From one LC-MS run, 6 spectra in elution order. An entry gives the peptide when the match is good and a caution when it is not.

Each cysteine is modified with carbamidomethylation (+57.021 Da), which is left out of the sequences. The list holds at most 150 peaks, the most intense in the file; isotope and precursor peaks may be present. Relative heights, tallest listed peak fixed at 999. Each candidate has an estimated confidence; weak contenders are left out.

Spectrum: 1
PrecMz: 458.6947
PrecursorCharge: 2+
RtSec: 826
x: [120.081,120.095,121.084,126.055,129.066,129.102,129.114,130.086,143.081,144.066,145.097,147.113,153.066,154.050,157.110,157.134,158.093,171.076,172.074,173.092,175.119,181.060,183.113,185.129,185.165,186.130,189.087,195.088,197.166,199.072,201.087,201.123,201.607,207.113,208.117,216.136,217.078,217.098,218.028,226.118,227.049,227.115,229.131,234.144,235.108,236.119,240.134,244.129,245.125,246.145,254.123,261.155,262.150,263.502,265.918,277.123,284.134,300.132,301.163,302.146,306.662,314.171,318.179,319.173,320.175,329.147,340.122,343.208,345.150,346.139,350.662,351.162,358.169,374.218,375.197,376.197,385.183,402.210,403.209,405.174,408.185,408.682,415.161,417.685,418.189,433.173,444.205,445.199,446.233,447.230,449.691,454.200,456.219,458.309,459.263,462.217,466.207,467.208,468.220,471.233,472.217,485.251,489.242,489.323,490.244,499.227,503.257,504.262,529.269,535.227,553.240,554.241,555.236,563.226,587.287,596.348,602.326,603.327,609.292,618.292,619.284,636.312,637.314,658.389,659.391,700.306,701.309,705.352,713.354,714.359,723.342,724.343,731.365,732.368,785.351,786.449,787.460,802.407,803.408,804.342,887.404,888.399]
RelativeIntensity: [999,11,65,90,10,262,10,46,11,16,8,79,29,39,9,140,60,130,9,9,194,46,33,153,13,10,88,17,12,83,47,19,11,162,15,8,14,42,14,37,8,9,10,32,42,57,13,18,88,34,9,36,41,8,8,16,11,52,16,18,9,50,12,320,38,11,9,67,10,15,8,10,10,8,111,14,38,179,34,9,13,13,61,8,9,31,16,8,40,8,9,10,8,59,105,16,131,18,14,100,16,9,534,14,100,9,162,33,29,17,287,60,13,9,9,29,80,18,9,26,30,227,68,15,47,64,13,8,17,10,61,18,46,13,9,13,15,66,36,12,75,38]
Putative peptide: ESFSM(+15.99)GSR
Probability: 0.99
PTMs: oxidation on M5; Formula: C36H57N11O15S; Monoisotopic mass: 915.3756 Da; Cleavages seen: 6 of 7; Species: Mus musculus
Ion assignments: 175.119 is y1; 262.150 is y2; 319.173 is y3; 466.207 is y4; 553.240 is y5; 277.123 is y5^2; 700.306 is y6; 350.662 is y6^2; 217.078 is b2; 157.110 is y1-H2O; 158.093 is y1-NH3; 245.125 is y2-NH3; 301.163 is y3-H2O; 302.146 is y3-NH3; 402.210 is y4-CH4SO; 489.242 is y5-CH4SO; 535.227 is y5-H2O; 636.312 is y6-CH4SO; 723.342 is y7-CH4SO; 199.072 is b2-H2O; 346.139 is b3-H2O; 433.173 is b4-H2O; 189.087 is a2; 449.691 is precursor-H2O^2; 120.081 is F immonium; 129.114 is R immonium; 121.084 is F immonium 13C; 320.175 is y3 13C; 467.208 is y4 13C; 490.244 is y5-CH4SO 13C; 554.241 is y5 13C; 637.314 is y6-CH4SO 13C; 701.309 is y6 13C; 724.343 is y7-CH4SO 13C
Likely also present: IAEVGAGGNK, 2+, precursor 458.25. Ions: 147.113 is y1; 185.129 is b2; 261.155 is y2; 314.171 is b3; 318.179 is y3; 375.197 is y4; 446.233 is y5; 503.257 is y6; 602.326 is y7; 731.365 is y8; 802.407 is y9

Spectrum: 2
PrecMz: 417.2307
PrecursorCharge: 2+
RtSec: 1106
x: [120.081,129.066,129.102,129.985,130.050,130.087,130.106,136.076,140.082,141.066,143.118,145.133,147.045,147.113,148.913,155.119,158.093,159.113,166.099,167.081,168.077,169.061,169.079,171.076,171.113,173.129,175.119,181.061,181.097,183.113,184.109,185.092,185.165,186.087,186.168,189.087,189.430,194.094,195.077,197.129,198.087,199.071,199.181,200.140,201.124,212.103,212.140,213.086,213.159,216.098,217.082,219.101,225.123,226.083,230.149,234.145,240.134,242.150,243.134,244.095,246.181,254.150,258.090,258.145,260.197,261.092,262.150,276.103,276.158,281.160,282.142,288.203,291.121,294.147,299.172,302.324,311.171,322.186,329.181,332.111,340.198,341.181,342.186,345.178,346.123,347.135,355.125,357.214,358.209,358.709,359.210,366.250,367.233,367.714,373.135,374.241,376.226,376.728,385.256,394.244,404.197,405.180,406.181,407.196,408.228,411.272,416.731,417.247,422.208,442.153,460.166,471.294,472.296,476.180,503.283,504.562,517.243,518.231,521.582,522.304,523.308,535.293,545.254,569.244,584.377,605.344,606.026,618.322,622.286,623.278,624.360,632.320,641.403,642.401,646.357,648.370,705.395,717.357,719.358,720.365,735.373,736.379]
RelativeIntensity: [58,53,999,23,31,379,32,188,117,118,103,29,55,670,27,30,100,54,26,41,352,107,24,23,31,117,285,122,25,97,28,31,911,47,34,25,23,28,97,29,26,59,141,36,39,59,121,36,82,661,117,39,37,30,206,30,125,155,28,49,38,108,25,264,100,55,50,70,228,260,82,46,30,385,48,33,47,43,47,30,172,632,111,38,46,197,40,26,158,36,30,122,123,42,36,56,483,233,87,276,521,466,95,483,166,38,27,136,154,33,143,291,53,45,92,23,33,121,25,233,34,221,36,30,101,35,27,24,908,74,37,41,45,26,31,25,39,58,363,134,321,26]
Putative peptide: QGLIQM(+15.99)K
Probability: 0.99
PTMs: oxidation on M6; Formula: C35H64N10O11S; Monoisotopic mass: 832.4477 Da; Cleavages seen: 6 of 6; Species: Mus musculus
Ion assignments: 147.113 is y1; 294.147 is y2; 422.208 is y3; 535.293 is y4; 648.370 is y5; 705.395 is y6; 186.087 is b2; 299.172 is b3; 129.102 is y1-H2O; 130.087 is y1-NH3; 230.149 is y2-CH4SO; 358.209 is y3-CH4SO; 404.197 is y3-H2O; 405.180 is y3-NH3; 471.294 is y4-CH4SO; 584.377 is y5-CH4SO; 641.403 is y6-CH4SO; 168.077 is b2-H2O; 169.061 is b2-NH3; 281.160 is b3-H2O; 282.142 is b3-NH3; 394.244 is b4-H2O; 522.304 is b5-H2O; 158.093 is a2; 408.228 is precursor-H2O^2; 169.079 is b2-H2O 13C; 359.210 is y3-CH4SO 13C; 406.181 is y3-NH3 13C; 472.296 is y4-CH4SO 13C; 523.308 is b5-H2O 13C; 642.401 is y6-CH4SO 13C

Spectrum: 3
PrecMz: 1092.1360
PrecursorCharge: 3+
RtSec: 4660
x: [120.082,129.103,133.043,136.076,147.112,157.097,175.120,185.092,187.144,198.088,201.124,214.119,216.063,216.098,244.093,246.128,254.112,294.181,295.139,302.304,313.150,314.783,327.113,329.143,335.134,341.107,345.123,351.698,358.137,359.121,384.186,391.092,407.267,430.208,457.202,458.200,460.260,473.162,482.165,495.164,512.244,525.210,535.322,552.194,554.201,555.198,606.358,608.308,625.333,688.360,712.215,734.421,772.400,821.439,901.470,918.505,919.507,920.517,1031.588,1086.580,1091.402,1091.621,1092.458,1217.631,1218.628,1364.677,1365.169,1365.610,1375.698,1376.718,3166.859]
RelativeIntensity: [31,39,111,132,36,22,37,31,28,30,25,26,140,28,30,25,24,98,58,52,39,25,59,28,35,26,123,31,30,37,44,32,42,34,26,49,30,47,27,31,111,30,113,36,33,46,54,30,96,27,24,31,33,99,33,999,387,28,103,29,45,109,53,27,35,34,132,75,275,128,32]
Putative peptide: VNDQDLLCDDGCYGNCPSCIPSQAQLFK
Probability: 0.90
PTMs: only the fixed ones; Formula: C135H208N38O49S4; Monoisotopic mass: 3273.3835 Da; Cleavages seen: 13 of 27; Species: Mus musculus
Ion assignments: 147.112 is y1; 294.181 is y2; 407.267 is y3; 535.322 is y4; 606.358 is y5; 734.421 is y6; 821.439 is y7; 918.505 is y8; 1031.588 is y9; 1375.698 is y12; 688.360 is y12^2; 214.119 is b2; 329.143 is b3; 457.202 is b4; 129.103 is y1-H2O; 901.470 is y8-NH3; 555.198 is b5-NH3; 157.097 is int PS-CO; 185.092 is int PS; 198.088 is int SQ-H2O; 216.098 is int SQ; 244.093 is int DQ; 295.139 is int PSQ-H2O; 313.150 is int PSQ; 327.113 is int CPS-H2O; 335.134 is int YGN; 345.123 is int CPS; 358.137 is int NDQ; 359.121 is int DQD; 384.186 is int PSQA; 391.092 is int CDD; 473.162 is int NDQD; 495.164 is int CYGN; 512.244 is int PSQAQ; 625.333 is int PSQAQL; 120.082 is F immonium; 133.043 is C(cam) immonium; 136.076 is Y immonium; 919.507 is y8 13C; 920.517 is y8 13C2

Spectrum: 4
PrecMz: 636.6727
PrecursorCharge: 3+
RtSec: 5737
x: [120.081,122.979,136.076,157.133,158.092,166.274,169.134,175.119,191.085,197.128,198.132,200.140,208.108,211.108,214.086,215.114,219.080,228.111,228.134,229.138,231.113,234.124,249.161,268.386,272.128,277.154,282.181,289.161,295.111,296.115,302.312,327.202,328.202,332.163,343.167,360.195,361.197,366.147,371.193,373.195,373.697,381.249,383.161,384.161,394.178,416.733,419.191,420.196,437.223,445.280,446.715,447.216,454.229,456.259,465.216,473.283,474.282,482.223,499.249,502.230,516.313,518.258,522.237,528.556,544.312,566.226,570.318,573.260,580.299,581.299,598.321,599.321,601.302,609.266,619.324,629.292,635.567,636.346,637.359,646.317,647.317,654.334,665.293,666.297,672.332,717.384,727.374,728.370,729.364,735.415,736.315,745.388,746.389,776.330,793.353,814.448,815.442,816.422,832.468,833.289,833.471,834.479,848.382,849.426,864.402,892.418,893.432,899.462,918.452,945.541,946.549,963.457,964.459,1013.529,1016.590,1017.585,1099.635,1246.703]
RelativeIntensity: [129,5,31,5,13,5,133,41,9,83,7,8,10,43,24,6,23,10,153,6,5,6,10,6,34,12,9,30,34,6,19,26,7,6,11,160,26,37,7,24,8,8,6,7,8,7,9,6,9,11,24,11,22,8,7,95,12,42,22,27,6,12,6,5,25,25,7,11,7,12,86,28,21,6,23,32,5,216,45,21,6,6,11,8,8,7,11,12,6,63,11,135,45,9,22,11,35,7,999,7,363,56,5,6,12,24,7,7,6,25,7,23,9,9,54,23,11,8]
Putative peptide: MNFLAAM(+15.99)PALPSSITSLK
Probability: 0.40
Alternative assignments: M(+15.99)NFLAAMPALPSSITSLK (prob. 0.20)
The fragments leave the site open.
Ion assignments for the leading candidate: 735.415 is y7; 832.468 is y8; 416.733 is y8^2; 945.541 is y9; 473.283 is y9^2; 1016.590 is y10; 892.418 is b8; 963.457 is b9; 814.448 is y8-H2O; 815.442 is y8-NH3; 864.402 is a8; 191.085 is int AM(+15.99)-CO; 219.080 is int AM(+15.99); 282.181 is int PAL; 120.081 is F immonium; 833.471 is y8 13C; 834.479 is y8 13C2; 946.549 is y9 13C; 964.459 is b9 13C; 1017.585 is y10 13C

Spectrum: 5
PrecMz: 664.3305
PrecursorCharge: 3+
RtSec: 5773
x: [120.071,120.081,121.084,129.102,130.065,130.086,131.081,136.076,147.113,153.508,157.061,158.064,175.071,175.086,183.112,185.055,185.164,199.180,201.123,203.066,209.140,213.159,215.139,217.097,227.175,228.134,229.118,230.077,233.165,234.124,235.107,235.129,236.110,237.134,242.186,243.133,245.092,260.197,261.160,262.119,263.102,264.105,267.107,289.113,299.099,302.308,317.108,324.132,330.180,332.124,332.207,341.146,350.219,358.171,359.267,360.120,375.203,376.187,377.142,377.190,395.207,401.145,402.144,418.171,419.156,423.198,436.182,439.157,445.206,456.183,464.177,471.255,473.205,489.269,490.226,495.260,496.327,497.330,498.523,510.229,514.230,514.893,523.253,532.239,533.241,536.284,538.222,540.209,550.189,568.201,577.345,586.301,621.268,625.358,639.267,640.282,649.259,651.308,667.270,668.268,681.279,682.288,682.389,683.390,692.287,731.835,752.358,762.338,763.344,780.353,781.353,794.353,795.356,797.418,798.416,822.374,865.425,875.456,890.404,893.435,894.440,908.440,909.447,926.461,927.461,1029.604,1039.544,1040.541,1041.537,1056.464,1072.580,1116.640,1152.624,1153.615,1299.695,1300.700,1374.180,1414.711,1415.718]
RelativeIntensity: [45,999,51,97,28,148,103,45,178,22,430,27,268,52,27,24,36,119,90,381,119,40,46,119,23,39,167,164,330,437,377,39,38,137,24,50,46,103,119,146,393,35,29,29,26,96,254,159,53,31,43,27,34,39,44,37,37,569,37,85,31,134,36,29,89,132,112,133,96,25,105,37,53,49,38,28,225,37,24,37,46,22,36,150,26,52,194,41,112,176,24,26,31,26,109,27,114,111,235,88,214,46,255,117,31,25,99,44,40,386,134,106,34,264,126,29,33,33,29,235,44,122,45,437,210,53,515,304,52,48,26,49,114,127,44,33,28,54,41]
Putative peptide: SDNFIDFLLEDGEHVIK
Probability: 0.99
PTMs: none; Formula: C90H135N21O30; Monoisotopic mass: 1989.9684 Da; Cleavages seen: 15 of 16
Ion assignments: 147.113 is y1; 260.197 is y2; 359.267 is y3; 496.327 is y4; 625.358 is y5; 682.389 is y6; 797.418 is y7; 926.461 is y8; 1039.544 is y9; 1152.624 is y10; 1299.695 is y11; 1414.711 is y12; 203.066 is b2; 317.108 is b3; 464.177 is b4; 692.287 is b6; 129.102 is y1-H2O; 130.086 is y1-NH3; 242.186 is y2-H2O; 908.440 is y8-H2O; 185.055 is b2-H2O; 299.099 is b3-H2O; 175.071 is a2; 289.113 is a3; 436.182 is a4; 324.132 is int GEH; 350.219 is int HVI; 375.203 is int NFI; 376.187 is int FID; 423.198 is int GEHV; 439.157 is int DGEH; 489.269 is int IDFL; 523.253 is int FIDF; 120.081 is F immonium; 121.084 is F immonium 13C; 377.190 is int FID 13C; 497.330 is y4 13C; 683.390 is y6 13C; 798.416 is y7 13C; 909.447 is y8-H2O 13C; 927.461 is y8 13C; 1040.541 is y9 13C; 1041.537 is y9 13C2; 1300.700 is y11 13C; 1415.718 is y12 13C

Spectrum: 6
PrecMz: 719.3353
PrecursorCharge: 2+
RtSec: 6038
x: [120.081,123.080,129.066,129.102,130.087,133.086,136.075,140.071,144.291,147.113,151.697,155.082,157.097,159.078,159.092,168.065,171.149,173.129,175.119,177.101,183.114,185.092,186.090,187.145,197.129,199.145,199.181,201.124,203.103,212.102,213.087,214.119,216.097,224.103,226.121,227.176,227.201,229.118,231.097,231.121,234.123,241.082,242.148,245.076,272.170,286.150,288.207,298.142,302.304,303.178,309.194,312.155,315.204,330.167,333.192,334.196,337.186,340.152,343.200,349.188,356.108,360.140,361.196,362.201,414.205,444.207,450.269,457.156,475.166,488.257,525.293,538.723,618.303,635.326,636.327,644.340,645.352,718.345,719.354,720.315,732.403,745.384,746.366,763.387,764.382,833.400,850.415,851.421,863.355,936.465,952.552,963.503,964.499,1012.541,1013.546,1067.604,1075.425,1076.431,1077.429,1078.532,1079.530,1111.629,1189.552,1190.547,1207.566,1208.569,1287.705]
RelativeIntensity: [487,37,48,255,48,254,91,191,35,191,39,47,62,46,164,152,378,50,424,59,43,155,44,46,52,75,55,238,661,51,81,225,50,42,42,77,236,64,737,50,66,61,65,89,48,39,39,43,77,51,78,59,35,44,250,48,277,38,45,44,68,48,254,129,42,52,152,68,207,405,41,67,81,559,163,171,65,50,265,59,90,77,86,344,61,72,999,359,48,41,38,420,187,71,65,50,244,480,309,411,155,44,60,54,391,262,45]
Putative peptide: TEEDLSQFGQQR
Probability: 0.99
PTMs: none; Formula: C59H92N18O24; Monoisotopic mass: 1436.6532 Da; Cleavages seen: 9 of 11
Ion assignments: 175.119 is y1; 303.178 is y2; 488.257 is y4; 635.326 is y5; 763.387 is y6; 850.415 is y7; 963.503 is y8; 1078.532 is y9; 1207.566 is y10; 231.097 is b2; 360.140 is b3; 475.166 is b4; 286.150 is y2-NH3; 414.205 is y3-NH3; 618.303 is y5-NH3; 746.366 is y6-NH3; 833.400 is y7-NH3; 1189.552 is y10-H2O; 213.087 is b2-H2O; 457.156 is b4-H2O; 203.103 is a2; 173.129 is int LS-CO; 183.114 is int LS-H2O; 201.124 is int LS; 216.097 is int SQ; 229.118 is int DL; 245.076 is int ED; 444.207 is int DLSQ; 120.081 is F immonium; 636.327 is y5 13C; 851.421 is y7 13C; 964.499 is y8 13C; 1079.530 is y9 13C; 1190.547 is y10-H2O 13C; 1208.569 is y10 13C

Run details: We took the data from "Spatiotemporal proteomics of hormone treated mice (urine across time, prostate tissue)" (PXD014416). Sample organism: Mus musculus. The protease here was trypsin. Instrument: Q Exactive, HCD.